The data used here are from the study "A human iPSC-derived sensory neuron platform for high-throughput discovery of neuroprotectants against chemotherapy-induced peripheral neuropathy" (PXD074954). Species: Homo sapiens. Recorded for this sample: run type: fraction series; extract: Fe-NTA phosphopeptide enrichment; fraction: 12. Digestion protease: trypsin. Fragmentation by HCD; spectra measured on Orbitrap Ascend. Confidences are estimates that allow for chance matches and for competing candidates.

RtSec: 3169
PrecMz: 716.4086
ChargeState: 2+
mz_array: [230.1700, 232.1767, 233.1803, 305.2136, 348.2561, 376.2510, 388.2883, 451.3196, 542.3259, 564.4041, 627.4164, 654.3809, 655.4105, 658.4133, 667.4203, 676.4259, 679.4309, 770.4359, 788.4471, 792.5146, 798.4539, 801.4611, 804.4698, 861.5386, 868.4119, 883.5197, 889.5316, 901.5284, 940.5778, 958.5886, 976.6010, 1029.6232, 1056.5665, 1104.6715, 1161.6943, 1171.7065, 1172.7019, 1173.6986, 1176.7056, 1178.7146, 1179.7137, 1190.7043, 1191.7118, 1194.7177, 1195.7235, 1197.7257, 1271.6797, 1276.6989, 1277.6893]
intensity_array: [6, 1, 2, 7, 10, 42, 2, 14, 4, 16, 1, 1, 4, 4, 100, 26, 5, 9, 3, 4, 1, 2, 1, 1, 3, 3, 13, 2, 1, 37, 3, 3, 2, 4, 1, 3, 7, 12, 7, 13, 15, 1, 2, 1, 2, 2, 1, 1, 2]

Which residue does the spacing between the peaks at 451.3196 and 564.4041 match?
Subtraction gives 113.0845, which matches the residue mass of leucine or isoleucine (L/I) (113.0841).

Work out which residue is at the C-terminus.
It is lysine (K).

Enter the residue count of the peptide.
Peptide length = 7 residues.

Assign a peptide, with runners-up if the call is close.
[TMTpro]-APS[Phospho]LDIK[TMTpro]
Conf.: firm
Other candidates: none found

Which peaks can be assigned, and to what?
451.3196 = y1 +K[TMTpro], 564.4041 = y2 +I, 679.4309 = y3 +D, 792.5146 = y4 +L, 1056.5665 = y6 +PS[Phospho], 376.2510 = b1 +[TMTpro]-A, 868.4119 = b5, 861.5386 = y5-H3PO4, 958.5886 = y6-H3PO4, 542.3259 = b3-H3PO4, 655.4105 = b4-H3PO4, 770.4359 = b5-H3PO4, 883.5197 = b6-H3PO4, 348.2561 = a1, 667.4203 = precursor-H3PO4++, 305.2136 = intact tag

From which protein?
Neuroblast differentiation-associated protein AHNAK (AHNAK, Q09666), residues 3324 to 3330.